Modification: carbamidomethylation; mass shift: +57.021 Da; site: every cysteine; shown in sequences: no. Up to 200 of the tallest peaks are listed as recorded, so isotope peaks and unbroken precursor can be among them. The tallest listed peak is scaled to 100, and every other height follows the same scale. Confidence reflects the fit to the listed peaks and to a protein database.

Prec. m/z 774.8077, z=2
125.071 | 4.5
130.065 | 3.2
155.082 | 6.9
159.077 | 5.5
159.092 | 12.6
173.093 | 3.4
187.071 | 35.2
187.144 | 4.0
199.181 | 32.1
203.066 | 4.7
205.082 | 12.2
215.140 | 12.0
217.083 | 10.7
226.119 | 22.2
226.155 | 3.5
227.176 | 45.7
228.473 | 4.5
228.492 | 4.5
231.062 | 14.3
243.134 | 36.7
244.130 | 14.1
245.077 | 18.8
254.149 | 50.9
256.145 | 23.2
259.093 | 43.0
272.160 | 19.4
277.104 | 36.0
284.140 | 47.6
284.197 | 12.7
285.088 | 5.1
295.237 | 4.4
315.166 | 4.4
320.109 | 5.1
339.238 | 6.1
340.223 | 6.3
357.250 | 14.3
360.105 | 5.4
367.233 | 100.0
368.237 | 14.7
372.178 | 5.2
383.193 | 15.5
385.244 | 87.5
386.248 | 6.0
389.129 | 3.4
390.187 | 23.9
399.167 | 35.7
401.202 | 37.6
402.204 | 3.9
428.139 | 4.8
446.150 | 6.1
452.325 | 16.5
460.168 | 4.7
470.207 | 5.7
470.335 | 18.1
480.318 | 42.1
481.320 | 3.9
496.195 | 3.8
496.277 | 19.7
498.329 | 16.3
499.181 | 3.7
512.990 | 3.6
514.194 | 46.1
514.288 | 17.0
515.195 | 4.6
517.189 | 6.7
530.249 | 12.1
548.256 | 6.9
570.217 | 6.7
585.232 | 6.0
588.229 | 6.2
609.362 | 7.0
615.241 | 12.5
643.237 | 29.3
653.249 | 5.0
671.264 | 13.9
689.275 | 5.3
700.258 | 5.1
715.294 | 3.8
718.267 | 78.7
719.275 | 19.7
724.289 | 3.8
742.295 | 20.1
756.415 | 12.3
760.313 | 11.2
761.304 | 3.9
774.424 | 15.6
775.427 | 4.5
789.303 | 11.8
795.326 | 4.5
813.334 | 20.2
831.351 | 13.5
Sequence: ATAASDDGAAPWDDEG
Estimated confidence: 0.99
Modifications: none
Molecular formula: C63H89N17O29
Calculated monoisotopic mass: 1547.6012 Da
Precursor error: -0.2 ppm
Intensity explained: 30%
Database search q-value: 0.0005
Organism: Caulobacter vibrioides
Order not fixed by the main ion series: A1-T2, S5-G8, P11-D13, E15-G16
Explained peaks: b2-H2O+ = 155.082 | imm W = 159.092 | b2+ = 173.093 | y2-H2O+ = 187.071 | y2+ = 205.082 | b3-H2O+ = 226.119 | b3+ = 244.130 | b4+ = 315.166 | y3+ = 320.109 | internal DDE = 360.105 | internal ASDD = 389.129 | internal PWD = 399.167 | internal APWD = 470.207 | internal PWDD = 514.194 | internal PWDD M+1 = 515.195 | internal PWDDE = 643.237 | b8-H2O+ = 671.264 | b8+ = 689.275 | y6-H2O+ = 700.258 | y6+ = 718.267 | y6+ M+1 = 719.275 | b9-H2O+ = 742.295 | b9+ = 760.313 | y7+ = 789.303 | b10-H2O+ = 813.334 | b10+ = 831.351

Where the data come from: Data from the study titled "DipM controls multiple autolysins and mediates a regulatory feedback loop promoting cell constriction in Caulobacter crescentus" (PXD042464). Derived from Caulobacter vibrioides. The sample: strain: NA1000 derivative; material: cells; extract: anti-FLAG co-immunoprecipitation after formaldehyde crosslinking. Proteolytic enzyme: trypsin. MS instrument: Q Exactive Plus | fragmentation: HCD.